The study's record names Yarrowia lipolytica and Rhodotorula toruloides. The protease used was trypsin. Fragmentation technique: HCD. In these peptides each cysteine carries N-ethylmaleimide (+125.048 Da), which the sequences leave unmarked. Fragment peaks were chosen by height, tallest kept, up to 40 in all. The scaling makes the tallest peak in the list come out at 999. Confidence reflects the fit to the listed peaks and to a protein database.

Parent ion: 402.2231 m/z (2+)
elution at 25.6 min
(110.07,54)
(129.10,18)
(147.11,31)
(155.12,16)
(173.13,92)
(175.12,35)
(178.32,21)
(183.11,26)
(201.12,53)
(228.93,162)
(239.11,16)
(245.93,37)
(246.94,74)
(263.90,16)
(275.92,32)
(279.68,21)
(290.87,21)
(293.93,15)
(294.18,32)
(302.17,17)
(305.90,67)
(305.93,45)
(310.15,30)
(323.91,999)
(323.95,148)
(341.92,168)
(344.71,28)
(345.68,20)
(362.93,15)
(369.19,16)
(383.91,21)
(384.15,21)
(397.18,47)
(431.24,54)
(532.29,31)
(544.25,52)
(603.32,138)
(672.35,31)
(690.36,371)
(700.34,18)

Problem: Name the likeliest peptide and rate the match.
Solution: LSATHFK
Confidence: almost certain

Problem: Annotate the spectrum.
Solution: 147.11 y1, 294.18 y2, 431.24 y3, 532.29 y4, 603.32 y5, 302.17 y5(2+), 690.36 y6, 345.68 y6(2+), 201.12 b2, 129.10 y1-H2O, 672.35 y6-H2O, 183.11 b2-H2O, 173.13 a2, 310.15 ATH internal, 397.18 SATH internal, 110.07 H immonium

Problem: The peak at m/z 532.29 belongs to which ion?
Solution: The ion at m/z 532.29 is y4, corresponding to the last 4 residues (THFK), charge 1+.

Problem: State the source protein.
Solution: vesicle-fusing ATPase (Rt10032_c07g3090, A0A511KFC3, Rhodotorula toruloides), residues 355 to 361 (not unique: other genes encoding it, 3).

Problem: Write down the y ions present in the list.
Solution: y1, y2, y3, y4, y5 and y6.

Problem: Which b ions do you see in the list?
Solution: b2.